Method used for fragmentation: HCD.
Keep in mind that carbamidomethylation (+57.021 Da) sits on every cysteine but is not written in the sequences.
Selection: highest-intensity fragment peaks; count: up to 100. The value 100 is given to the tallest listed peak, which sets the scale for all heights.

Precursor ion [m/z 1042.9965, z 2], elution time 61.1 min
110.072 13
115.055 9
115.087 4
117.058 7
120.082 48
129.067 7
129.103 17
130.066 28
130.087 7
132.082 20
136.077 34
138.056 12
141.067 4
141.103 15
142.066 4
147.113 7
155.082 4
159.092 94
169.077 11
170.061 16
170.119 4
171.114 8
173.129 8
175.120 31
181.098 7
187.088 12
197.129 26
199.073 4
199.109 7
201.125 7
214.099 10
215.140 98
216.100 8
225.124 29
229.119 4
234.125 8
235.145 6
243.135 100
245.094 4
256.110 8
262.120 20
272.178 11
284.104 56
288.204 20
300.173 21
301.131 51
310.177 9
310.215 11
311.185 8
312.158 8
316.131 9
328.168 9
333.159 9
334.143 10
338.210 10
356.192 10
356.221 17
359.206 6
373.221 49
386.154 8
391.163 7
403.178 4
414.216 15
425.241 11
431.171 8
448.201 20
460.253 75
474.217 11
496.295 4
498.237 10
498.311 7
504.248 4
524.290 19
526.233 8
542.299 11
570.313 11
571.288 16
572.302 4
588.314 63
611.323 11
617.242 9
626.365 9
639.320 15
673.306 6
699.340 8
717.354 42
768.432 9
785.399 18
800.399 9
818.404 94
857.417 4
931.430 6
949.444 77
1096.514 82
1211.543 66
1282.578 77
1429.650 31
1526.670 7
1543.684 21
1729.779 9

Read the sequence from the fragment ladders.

Precursor m/z = 1042.9965, charge = 2+, neutral mass = 2083.978 Da.

The y ions, taken from the C-terminus, build up from water plus a proton (19.018):
y1 175.120: +156.102 = R
y3 373.221: +198.101 = a gap (could be P + T, in either order)
y4 460.253: +87.032 = S
y5 588.314: +128.061 = Q
y6 717.354: +129.040 = E
y7 818.404: +101.050 = T
y8 949.444: +131.040 = M
y9 1096.514: +147.070 = F
y10 1211.543: +115.029 = D
y11 1282.578: +71.035 = A
y12 1429.650: +147.072 = F
y13 1543.684: +114.034 = N
y14 1729.779: +186.095 = W
Difference between MH+ and the last y ion: 355.21 = an open gap

Beginning at a proton (1.007), read the b ions from the N-terminus:
b2 243.135: +242.128 = a gap (could be E + L/I, or K + N, in either order)
b3 356.221: +113.086 = L/I
b4 542.299: +186.078 = W

Combined: <242.128>LWNFADFMTEQS<198.101>R. These steps give only the mass of each gap. Mass does not tell L from I, so L stands for either.

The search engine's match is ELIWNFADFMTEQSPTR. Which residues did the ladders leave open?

The gap of 242.128 is EL, calculated 242.127.
The gap of 198.101 is PT, calculated 198.100.
Total: 2083.967 Da calculated, 2083.978 Da from the precursor.

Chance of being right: 99%
Peaks accounted for: 243.135: b2+; 215.140: a2+; 159.092: W immonium; 818.404: y7+; 1096.514: y9+; 1282.578: y11+; 949.444: y8+; 460.253: y4+; 1211.543: y10+; 588.314: y5+; 301.131: int(WN); 373.221: y3+; 120.082: F immonium; 717.354: y6+; 1429.650: y12+; 175.120: y1+; 225.124: b2-H2O+; 1543.684: y13+; 300.173: int(IW); 448.201: int(WNF); 262.120: int(NF); 524.290: b4-H2O+; 785.399: b6-H2O+; 356.221: b3+; 571.288: y5-NH3+; 414.216: int(IWN); 639.320: b5-NH3+; 272.178: int(IW-CO); 542.299: b4+; 356.192: y3-NH3+; 338.210: b3-H2O+; 334.143: int(FAD); 800.399: y7-H2O+; 1729.779: y14+; 333.159: int(NFA); 234.125: int(NF-CO); 216.100: int(QS); 699.340: y6-H2O+; 171.114: int(PT-CO); 1526.670: y13-NH3+; 181.098: int(PT-H2O); 199.109: int(PT); 931.430: y8-H2O+; 857.417: b7-NH3+